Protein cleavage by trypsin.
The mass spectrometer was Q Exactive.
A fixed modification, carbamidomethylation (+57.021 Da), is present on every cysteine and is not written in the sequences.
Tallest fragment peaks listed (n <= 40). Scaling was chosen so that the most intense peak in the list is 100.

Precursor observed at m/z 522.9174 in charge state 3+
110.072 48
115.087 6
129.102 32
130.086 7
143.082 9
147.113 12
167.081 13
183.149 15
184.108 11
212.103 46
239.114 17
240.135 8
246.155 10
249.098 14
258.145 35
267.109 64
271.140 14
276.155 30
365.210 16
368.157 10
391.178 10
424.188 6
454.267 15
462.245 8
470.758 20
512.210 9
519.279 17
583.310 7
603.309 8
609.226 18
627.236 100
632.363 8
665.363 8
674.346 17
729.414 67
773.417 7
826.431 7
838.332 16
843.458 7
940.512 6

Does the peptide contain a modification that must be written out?
No.

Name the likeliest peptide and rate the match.
HETSGDPNPIKDEK - 0.99

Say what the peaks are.
imm. H = 110.072 | y1-H2O = 129.102 | y1-NH3 = 130.086 | y1 = 147.113 | PN-CO internal = 184.108 | PN internal = 212.103 | a2 = 239.114 | b2-H2O = 249.098 | y2-H2O = 258.145 | b2 = 267.109 | y2 = 276.155 | y6^2 = 365.210 | b3 = 368.157 | y3 = 391.178 | PIKD internal = 454.267 | y8-NH3^2 = 462.245 | y8^2 = 470.758 | b5 = 512.210 | y4 = 519.279 | PIKDE internal = 583.310 | b6-H2O = 609.226 | b6 = 627.236 | y5 = 632.363 | PNPIKD internal = 665.363 | y6 = 729.414 | y7-NH3 = 826.431 | b8 = 838.332 | y7 = 843.458 | y8 = 940.512

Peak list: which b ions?
b2, b3, b5, b6 and b8.

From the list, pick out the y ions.
y1, y2, y3, y4, y5, y6, y7 and y8.

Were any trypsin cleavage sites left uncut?
1 (after K11).

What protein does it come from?
Lipoprotein (MXAN_5508, Q1D122), residues 127 to 140.